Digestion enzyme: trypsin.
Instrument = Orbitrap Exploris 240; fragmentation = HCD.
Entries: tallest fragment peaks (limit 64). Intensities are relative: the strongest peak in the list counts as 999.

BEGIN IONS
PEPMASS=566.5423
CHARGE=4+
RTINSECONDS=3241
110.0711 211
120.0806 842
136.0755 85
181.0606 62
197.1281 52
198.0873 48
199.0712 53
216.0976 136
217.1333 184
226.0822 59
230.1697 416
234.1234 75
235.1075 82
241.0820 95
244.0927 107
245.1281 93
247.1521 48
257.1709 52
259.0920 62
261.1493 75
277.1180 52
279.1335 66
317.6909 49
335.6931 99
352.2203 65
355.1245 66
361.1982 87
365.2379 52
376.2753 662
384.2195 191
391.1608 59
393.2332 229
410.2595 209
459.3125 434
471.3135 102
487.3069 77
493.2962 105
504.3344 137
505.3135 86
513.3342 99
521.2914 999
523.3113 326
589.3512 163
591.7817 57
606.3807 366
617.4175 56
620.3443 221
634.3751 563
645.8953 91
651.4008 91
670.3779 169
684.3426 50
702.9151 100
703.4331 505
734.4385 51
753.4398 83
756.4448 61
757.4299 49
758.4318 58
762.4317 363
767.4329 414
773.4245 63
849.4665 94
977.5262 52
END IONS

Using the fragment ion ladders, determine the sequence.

In neutral form, the 4+ precursor at m/z 566.5423 has a mass of 2262.140 Da.

Reading from the C-terminal end, the y series starts at water plus a proton (19.018):
y1 376.2753: +357.2575 = K(+229.16)
y2 523.3113: +147.0360 = M(+15.99)
y3 670.3779: +147.0666 = F
y4 767.4329: +97.0550 = P
Whole peptide (MH+) minus the last y ion: 1495.71 = a gap of unknown composition

Stepping through the b ions from the N-terminus, beginning from a proton (1.007):
b1 393.2332: +392.2259 = Y with the terminal +229.16
b2 521.2914: +128.0582 = Q
b3 634.3751: +113.0837 = L/I
b4 762.4317: +128.0566 = Q
b5 849.4665: +87.0348 = S
b6 977.5262: +128.0597 = Q

Given the precursor mass, the b ion at 977.5262 and the y ion at 767.4329 break bonds that are 519.20 apart: a gap of unknown composition

Putting the steps together: [+229.1629]-YQLQSQ(519.20 Da)PFM[+15.9949]K[+229.1629]. This is not a full sequence. L is written for L/I.

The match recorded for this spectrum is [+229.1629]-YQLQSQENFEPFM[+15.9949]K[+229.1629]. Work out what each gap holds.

ENFE accounts for the 519.20 gap (calc. 519.197).
Whole peptide: calculated 2262.140 Da, measured 2262.140.

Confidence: high
Peaks accounted for: 376.2753: y1 | 523.3113: y2 | 670.3779: y3 | 335.6931: y3(2+) | 767.4329: y4 | 384.2195: y4(2+) | 393.2332: b1 | 521.2914: b2 | 634.3751: b3 | 762.4317: b4 | 849.4665: b5 | 977.5262: b6 | 459.3125: y2-CH4SO | 703.4331: y4-CH4SO | 352.2203: y4-CH4SO(2+) | 365.2379: a1 | 493.2962: a2 | 606.3807: a3 | 734.4385: a4 | 198.0873: int(QS-H2O) | 216.0976: int(QS) | 217.1333: int(PF-CO) | 226.0822: int(EN-H2O) | 244.0927: int(EN) | 245.1281: int(PF) | 277.1180: int(FE) | 391.1608: int(ENF) | 120.0806: immonium F | 136.0755: immonium Y | 230.1697: cleaved tag